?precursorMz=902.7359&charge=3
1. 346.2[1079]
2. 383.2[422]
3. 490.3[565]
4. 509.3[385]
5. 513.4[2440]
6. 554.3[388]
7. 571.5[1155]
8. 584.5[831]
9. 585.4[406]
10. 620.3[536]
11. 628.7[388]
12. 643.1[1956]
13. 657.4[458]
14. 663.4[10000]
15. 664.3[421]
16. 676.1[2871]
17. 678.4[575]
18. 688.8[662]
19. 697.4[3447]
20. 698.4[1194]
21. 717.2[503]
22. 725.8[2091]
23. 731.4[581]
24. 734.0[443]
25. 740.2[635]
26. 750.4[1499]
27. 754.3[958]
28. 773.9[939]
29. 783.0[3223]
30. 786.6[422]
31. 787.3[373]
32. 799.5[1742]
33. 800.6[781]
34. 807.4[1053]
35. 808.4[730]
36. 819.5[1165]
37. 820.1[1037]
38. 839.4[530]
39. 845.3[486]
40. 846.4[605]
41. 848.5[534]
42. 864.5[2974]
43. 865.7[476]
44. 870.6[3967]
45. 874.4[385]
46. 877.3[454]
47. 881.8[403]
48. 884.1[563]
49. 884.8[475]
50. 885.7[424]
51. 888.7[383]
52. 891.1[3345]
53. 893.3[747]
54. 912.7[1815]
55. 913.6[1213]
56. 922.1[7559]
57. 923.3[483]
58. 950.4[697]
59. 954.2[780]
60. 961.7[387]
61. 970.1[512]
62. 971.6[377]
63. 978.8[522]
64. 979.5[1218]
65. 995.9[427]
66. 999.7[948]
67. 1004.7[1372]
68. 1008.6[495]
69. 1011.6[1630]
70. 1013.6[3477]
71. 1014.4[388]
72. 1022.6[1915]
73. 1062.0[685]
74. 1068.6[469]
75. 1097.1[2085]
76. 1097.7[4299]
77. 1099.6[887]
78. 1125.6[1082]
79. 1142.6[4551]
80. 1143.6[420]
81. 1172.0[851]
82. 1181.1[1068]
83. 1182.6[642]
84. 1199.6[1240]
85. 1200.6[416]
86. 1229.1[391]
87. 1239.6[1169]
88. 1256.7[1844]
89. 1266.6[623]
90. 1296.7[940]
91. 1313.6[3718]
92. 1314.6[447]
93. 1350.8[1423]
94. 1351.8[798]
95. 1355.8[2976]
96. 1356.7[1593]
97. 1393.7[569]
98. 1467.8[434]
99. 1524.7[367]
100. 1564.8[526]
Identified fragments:
m/z 346.2: y4
m/z 509.3: y5
m/z 620.3: y14 2+
m/z 663.4: y7
m/z 664.3: y7 isotope
m/z 697.4: y16 2+
m/z 725.8: y17 2+ or b14-H2O 2+
m/z 750.4: y8
m/z 773.9: y19-H2O 2+
m/z 783.0: y19 2+
m/z 807.4: y9
m/z 848.5: b17 2+
m/z 864.5: y10 or y20 2+
m/z 922.1: b18 2+
m/z 979.5: b8
m/z 1011.6: y11
m/z 1013.6: b21-H2O 2+
m/z 1022.6: b21 2+ or y23-H2O 2+
m/z 1062.0: b22-H2O 2+
m/z 1099.6: b23 2+ or y25-H2O 2+
m/z 1125.6: y12
m/z 1142.6: b9
m/z 1143.6: b9 isotope
m/z 1172.0: b24-H2O 2+
m/z 1181.1: b24 2+
m/z 1182.6: y13
m/z 1199.6: b10
m/z 1229.1: b26-H2O 2+
m/z 1239.6: y14
m/z 1256.7: b11
m/z 1266.6: b27 2+
m/z 1296.7: y15
m/z 1313.6: b12
m/z 1314.6: b12 isotope
m/z 1393.7: y16
m/z 1467.8: b14
m/z 1524.7: b15
m/z 1564.8: y19
Rank 1: (tmt)-GFGD(-h2o)GYNGYGGGPGGGNFGGSPGYGGGR (prob. 80%); alternatively another sequence or form (prob. 20%)
Neutral mass: 2705.186 Da

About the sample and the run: Sample organism: Homo sapiens. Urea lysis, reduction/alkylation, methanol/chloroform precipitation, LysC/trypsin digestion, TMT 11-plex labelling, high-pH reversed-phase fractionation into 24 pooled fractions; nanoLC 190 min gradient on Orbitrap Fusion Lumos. Sample conditions: run type: fraction series; strain: Jurkat; material: cells; health: T-cell acute lymphoblastic leukemia cell line; time: 4 hours; tmt channels: vehicle (DMSO) x3, ALV1 1 µM, ALV2 1 µM; fraction: 12. The protein sample was treated with trypsin for digestion. Acquisition: CID on Orbitrap Fusion Lumos. Fragment masses are of low resolution, good to about 0.5 m/z.